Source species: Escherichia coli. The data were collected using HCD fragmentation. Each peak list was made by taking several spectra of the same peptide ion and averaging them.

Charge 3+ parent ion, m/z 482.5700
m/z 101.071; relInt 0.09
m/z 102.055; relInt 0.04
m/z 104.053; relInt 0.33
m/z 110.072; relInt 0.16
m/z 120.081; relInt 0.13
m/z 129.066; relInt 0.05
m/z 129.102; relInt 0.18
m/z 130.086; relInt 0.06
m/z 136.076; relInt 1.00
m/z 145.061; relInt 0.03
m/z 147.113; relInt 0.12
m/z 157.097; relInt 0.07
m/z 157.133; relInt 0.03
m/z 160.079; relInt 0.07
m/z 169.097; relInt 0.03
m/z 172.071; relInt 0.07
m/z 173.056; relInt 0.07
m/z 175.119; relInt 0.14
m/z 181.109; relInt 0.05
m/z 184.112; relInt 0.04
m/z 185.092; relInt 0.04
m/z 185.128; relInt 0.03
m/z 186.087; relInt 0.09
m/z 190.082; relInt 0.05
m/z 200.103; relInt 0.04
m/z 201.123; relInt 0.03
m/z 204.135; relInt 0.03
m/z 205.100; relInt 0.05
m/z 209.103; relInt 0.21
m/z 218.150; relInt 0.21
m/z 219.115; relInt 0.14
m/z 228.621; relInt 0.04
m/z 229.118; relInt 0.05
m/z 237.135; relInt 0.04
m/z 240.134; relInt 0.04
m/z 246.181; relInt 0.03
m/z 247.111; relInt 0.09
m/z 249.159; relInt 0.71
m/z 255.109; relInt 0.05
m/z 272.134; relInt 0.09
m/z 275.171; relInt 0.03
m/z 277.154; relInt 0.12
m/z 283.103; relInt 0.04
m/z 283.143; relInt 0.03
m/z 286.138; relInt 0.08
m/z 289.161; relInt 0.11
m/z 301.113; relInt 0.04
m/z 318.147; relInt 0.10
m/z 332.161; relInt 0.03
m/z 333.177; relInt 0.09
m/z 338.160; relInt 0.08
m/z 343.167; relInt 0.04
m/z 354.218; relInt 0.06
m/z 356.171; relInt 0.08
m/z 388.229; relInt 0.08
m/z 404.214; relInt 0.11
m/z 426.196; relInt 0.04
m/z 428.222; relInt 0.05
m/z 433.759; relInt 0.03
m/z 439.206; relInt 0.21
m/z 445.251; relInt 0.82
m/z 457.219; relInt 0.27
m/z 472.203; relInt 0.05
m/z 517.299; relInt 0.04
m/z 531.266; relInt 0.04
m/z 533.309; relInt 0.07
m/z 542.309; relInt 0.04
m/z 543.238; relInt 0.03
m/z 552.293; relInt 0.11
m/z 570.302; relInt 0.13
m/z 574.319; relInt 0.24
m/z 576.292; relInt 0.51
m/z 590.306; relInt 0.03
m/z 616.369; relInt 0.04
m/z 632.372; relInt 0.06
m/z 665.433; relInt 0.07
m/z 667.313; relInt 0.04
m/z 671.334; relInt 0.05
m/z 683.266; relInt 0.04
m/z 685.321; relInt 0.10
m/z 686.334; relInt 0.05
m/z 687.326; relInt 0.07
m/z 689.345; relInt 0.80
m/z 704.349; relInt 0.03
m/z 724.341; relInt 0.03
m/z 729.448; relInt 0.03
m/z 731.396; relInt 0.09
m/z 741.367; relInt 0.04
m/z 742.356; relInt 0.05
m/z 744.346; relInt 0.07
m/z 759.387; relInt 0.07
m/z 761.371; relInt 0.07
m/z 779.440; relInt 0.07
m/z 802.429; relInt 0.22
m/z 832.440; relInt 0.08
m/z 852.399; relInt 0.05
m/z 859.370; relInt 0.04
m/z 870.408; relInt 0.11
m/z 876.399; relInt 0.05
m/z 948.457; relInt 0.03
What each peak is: 175.119 (y1), 289.161 (y2), 388.229 (y3), 445.251 (y4), 576.292 (y5), 704.349 (y6), 761.371 (y7), 876.399 (y8), 209.103 (b2), 356.171 (b3), 457.219 (b4), 570.302 (b5), 343.167 (b6^2+), 742.356 (b7), 870.408 (b8), 272.134 (y2-NH3), 428.222 (y4-NH3), 687.326 (y6-NH3), 744.346 (y7-NH3), 859.370 (y8-NH3), 338.160 (b3-H2O), 439.206 (b4-H2O), 552.293 (b5-H2O), 667.313 (b6-H2O), 724.341 (b7-H2O), 852.399 (b8-H2O), 181.109 (a2), 542.309 (a5), 286.138 (IDG internal), 301.113 (DGQ internal), 101.071 (Imm-Q), 104.053 (Imm-M), 110.072 (Imm-H), 120.081 (Imm-F)
Putative IDs:
1) HAFTIDGQMGVNR	99%
Modifications: none | Formula: C61H96N20O19S | Bonds covered: 11 of 12 | Source protein: Putative xanthine dehydrogenase molybdenum-binding subunit XdhA (xdhA, Q46799) | Position in protein: 278-290 | Species: Escherichia coli